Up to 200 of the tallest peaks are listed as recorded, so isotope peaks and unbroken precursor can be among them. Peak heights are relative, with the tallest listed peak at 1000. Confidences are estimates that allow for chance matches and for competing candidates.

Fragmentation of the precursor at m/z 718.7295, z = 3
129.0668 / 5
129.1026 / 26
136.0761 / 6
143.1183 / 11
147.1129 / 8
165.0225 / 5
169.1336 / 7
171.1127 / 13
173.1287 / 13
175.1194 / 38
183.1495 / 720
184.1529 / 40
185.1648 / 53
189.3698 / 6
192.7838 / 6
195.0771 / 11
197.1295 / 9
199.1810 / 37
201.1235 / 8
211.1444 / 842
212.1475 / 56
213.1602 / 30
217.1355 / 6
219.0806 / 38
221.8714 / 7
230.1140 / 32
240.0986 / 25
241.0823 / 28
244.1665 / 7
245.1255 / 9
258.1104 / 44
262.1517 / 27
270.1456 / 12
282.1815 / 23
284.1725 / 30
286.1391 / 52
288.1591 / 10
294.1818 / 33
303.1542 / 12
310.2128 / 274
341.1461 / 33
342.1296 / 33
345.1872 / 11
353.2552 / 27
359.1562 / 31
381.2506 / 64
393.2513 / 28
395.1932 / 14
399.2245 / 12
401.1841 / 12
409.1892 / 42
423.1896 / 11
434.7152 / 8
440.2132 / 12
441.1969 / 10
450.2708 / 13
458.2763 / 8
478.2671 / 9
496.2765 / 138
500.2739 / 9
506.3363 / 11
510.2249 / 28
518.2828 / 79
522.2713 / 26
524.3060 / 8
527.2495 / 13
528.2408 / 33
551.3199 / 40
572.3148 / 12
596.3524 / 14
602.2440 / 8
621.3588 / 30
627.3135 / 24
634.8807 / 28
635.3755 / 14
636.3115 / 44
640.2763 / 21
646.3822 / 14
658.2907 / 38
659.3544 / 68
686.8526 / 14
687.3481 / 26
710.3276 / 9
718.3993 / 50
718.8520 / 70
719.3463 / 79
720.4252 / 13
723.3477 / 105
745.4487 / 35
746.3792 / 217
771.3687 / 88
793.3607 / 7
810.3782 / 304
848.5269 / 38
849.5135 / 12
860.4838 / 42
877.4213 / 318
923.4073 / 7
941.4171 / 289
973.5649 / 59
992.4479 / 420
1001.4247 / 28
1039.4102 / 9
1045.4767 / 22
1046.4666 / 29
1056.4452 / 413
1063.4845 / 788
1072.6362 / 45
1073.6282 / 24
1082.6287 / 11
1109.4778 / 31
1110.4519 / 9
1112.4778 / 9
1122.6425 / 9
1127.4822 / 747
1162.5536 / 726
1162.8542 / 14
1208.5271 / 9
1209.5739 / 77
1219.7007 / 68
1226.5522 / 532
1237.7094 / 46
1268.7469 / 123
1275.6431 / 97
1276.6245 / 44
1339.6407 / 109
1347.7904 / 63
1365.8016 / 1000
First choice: QETVSMIPPVVLDVKPHHK (prob. 0.99)
Elemental formula: C97H160N26O27S; Precursor mass error: -0.0 ppm; Intensity explained: 18%; Bonds covered: 12 of 18; Protein: tRNA (cytosine(34)-C(5))-methyltransferase (LOC113494141, A0A7E5VIP3); Residues: 186-204; Species: Trichoplusia ni; Measured neutral mass: 2153.167 Da; Order not shown by the fragments: Q1-E2, V4-I7, P9-V10, P16-H17
Assigned peaks: y12+ (1365.8016); y11+ (1268.7469); b7-H2O+ (771.3687); y4+ (518.2828); y12-H2O+ (1347.7904); y8+ (973.5649); y9+ (1072.6362); b2+ (258.1104); y7+ (860.4838); b6-H2O+ (658.2907); y6+ (745.4487); b3-NH3+ (342.1296); b3-H2O+ (341.1461); b5-NH3+ (528.2408); a2+ (230.1140); b3+ (359.1562); y2+ (284.1725); b2-NH3+ (241.0823); y11++ (634.8807); y1-H2O+ (129.1026); b2-H2O+ (240.0986); y5+ (646.3822); b5-H2O+ (527.2495); b4-H2O+ (440.2132); b4-NH3+ (441.1969); y4-H2O+ (500.2739); y1+ (147.1129)

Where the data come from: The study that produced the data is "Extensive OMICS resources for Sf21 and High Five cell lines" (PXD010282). Species in the dataset: Spodoptera frugiperda and Trichoplusia ni. Recorded for this sample: strain: High Five; material: cells; extract: tryptic peptides, high pH reversed-phase prefractionated; method: MaxQuant Andromeda peak list, HCD FTMS. Digestion enzyme: trypsin. Peaks come from MaxQuant's processed lists, in which most multiply charged fragments are given as 1+.